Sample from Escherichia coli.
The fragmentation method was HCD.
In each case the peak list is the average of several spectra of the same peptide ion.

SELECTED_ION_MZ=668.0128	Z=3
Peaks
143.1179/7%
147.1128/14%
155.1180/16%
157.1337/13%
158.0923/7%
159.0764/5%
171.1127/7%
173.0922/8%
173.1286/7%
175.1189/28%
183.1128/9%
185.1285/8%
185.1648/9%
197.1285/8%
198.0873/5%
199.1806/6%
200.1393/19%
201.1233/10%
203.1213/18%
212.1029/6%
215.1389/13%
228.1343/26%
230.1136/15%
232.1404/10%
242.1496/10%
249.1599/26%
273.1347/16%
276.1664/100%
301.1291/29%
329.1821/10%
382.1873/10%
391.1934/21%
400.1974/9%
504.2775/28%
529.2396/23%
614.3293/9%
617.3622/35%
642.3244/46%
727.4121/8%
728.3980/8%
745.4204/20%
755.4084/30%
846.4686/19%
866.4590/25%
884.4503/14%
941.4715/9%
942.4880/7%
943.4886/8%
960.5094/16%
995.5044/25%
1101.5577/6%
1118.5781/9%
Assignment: HYVELLEGTNTQLLDTR - confident, 99%
PTMs: none | Cleavages seen: 15 of 16 | Species: Escherichia coli | Residues the ladder does not order: H1-Y2
Marked peaks: y1-NH3 158.0923; int. GT 159.0764; y1 175.1189; int. TQ-H2O 212.1029; int. TQ 230.1136; int. QL 242.1496; a2 273.1347; y2 276.1664; b2 301.1291; b3-H2O 382.1873; y3 391.1934; b3 400.1974; y4 504.2775; b4 529.2396; a5 614.3293; y5 617.3622; b5 642.3244; y6-H2O 727.4121; y6-NH3 728.3980; y6 745.4204; b6 755.4084; y7 846.4686; b7 884.4503; b8 941.4715; b8 M+1 942.4880; y8-NH3 943.4886; y8 960.5094; y10-NH3 1101.5577; y10 1118.5781